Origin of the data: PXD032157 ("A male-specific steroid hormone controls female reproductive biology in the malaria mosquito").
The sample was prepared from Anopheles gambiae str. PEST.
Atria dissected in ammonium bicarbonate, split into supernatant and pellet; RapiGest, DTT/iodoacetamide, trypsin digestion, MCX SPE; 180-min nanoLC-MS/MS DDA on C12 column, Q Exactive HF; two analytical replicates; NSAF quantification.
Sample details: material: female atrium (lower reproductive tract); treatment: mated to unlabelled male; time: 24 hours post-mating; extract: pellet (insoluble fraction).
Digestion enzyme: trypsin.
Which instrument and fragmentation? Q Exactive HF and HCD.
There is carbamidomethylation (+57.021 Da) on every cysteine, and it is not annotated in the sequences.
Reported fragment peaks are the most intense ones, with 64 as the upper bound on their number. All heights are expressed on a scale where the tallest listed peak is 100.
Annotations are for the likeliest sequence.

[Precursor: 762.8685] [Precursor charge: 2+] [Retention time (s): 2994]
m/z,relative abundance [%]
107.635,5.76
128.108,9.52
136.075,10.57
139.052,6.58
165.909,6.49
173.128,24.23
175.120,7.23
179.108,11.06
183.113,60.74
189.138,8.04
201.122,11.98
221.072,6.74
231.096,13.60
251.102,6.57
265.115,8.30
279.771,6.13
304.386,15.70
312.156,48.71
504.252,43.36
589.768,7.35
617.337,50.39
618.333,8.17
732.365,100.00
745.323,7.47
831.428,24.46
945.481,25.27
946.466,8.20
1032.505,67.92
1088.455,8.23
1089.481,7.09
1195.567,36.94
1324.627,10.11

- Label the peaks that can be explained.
  175.120 y1+ +R | 504.252 y5+ | 617.337 y6+ +I | 732.365 y7+ +D | 831.428 y8+ +V | 945.481 y9+ +N | 1032.505 y10+ +S | 1195.567 y11+ +Y | 1324.627 y12+ +E | 201.122 b2+ +VT | 589.768 y11-NH3++ | 183.113 b2-H2O+ | 312.156 b3-H2O+ | 173.128 a2+ | 231.096 TE internal | 251.102 YS internal | 136.075 immonium Y

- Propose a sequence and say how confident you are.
  VTEYSNVDISNAGR
Match confidence: 0.99

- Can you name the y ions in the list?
  y1, y5, y6, y7, y8, y9, y10, y11 and y12.

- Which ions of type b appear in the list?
  b2.